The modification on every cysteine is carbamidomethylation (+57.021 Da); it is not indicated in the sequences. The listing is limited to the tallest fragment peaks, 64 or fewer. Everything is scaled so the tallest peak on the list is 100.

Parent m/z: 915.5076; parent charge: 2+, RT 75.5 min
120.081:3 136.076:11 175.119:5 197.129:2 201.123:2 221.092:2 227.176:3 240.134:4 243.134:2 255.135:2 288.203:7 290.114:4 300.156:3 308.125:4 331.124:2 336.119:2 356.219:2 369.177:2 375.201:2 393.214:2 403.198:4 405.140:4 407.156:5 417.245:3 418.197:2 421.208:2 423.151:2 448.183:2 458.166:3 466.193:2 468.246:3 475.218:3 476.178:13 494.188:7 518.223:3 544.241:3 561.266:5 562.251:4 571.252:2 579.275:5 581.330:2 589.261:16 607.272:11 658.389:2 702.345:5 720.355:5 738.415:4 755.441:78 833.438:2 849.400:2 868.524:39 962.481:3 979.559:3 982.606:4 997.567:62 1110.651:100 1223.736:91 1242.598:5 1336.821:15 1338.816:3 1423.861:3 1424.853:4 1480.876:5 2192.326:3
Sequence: ADYGSIILEIPAAVELR
Estimated confidence: 99%
Modified residues: none; Molecular formula: C83H136N20O26; Calculated monoisotopic mass: 1828.9935 Da; Precursor error: +3.9 ppm; Matched intensity: 89%; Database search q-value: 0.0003; Precursor neutral mass: 1829.001 Da; Residues whose order the peaks leave open: A1-Y3, A12-V14
Assignments: 175.119 [y1], 288.203 [y2], 417.245 [y3], 658.389 [y6], 755.441 [y7], 868.524 [y8], 997.567 [y9], 1110.651 [y10], 1223.736 [y11], 1336.821 [y12], 1423.861 [y13], 1480.876 [y14], 407.156 [b4], 494.188 [b5], 607.272 [b6], 720.355 [b7], 833.438 [b8], 962.481 [b9], 738.415 [y7-NH3], 979.559 [y9-H2O], 476.178 [b5-H2O], 589.261 [b6-H2O], 702.345 [b7-H2O], 466.193 [a5], 579.275 [a6], 201.123 [SI internal], 221.092 [YG internal], 227.176 [II internal], 240.134 [PAA internal], 243.134 [LE internal], 290.114 [YGS-H2O internal], 300.156 [AVE internal], 308.125 [YGS internal], 336.119 [DYG internal], 356.219 [ILE internal], 421.208 [YGSI internal], 423.151 [DYGS internal], 468.246 [PAAVE internal], 581.330 [PAAVEL internal], 136.076 [Imm-Y], 1424.853 [y13 isotope]

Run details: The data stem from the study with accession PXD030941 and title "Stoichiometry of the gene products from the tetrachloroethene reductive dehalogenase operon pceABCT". The sample was digested using trypsin. For these measurements the instrument was Orbitrap Exploris 480.